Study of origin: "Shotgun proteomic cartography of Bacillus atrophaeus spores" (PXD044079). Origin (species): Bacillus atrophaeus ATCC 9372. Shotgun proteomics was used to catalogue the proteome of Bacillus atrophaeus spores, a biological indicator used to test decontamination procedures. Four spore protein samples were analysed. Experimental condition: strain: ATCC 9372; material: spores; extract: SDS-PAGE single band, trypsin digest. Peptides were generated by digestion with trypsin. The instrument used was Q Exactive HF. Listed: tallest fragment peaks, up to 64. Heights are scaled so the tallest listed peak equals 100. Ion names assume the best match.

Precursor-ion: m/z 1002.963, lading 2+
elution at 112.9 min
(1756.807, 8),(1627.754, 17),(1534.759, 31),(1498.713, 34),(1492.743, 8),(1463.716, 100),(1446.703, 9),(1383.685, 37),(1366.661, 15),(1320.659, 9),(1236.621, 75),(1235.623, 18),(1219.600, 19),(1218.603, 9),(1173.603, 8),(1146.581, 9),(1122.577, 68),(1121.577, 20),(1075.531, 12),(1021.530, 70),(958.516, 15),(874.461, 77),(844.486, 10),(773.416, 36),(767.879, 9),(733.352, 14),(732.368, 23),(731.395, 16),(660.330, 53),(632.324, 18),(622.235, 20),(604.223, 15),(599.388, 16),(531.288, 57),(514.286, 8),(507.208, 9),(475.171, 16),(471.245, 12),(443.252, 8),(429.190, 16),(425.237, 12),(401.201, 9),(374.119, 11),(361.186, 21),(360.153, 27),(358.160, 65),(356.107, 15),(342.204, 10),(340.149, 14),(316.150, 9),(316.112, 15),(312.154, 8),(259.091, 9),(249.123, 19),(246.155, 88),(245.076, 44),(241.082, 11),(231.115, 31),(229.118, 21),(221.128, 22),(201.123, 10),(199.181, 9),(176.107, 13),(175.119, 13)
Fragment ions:
y1: 175.119
y2: 246.155
y3: 361.186
y5: 531.288
y6: 660.330
y7: 773.416
y8: 874.461
y9: 1021.530
y10: 1122.577
y11: 1236.621
y12: 1383.685
y13: 1498.713
y14: 1627.754
y15: 1756.807
b2: 249.123
b4: 507.208
b5: 622.235
y11-H2O: 1218.603
y11-NH3: 1219.600
y12-NH3: 1366.661
b2-H2O: 231.115
b3-H2O: 360.153
b5-H2O: 604.223
a2: 221.128
internal EE-H2O: 241.082
internal ED: 245.076
internal EE: 259.091
internal EED-H2O: 356.107
internal EED: 374.119
internal TIEG: 401.201
Peptide matches: {"FTEEDFNTFTIEGLDAR": "99%"}
Bonds covered: 14 of 16 | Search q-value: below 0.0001 | Taxon: Bacillus atrophaeus | Observed mass: 2003.911 Da
Likely co-fragmented peptide: VELNNPTPYFTQLTAFYTYM[Oxidation]PINKK, charge 3, m/z 1003.84; its peaks: b2 229.118, b3 342.204, y5 599.388, y9 1173.603, y10 1320.659, y12 1492.743